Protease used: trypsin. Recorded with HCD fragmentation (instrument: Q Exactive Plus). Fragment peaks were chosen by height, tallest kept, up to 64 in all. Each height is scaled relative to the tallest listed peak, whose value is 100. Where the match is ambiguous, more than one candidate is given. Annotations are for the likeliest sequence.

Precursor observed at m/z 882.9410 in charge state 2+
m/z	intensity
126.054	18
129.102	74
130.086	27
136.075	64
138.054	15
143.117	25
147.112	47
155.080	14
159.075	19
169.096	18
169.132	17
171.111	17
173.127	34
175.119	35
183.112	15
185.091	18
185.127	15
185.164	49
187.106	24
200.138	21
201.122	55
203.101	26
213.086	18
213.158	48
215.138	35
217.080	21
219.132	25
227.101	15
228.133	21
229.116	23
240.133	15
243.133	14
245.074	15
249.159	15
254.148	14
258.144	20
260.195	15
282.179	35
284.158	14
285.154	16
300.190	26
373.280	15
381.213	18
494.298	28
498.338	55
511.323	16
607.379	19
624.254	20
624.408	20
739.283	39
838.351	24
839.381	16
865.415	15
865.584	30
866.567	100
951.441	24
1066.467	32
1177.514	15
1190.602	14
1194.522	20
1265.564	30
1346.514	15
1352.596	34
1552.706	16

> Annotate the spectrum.
y1-H2O (129.102), y1-NH3 (130.086), y1 (147.112), a2 (185.164), b2 (213.158), y2-H2O (258.144), b3-H2O (282.179), b3 (300.190), y6 (739.283), y7 (838.351), y8 (951.441), y9 (1066.467), y10 (1194.522), y11 (1265.564), y12 (1352.596), y14 (1552.706)

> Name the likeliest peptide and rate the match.
LVSLSAQN(deam)LVDC(cam)STEK (98%)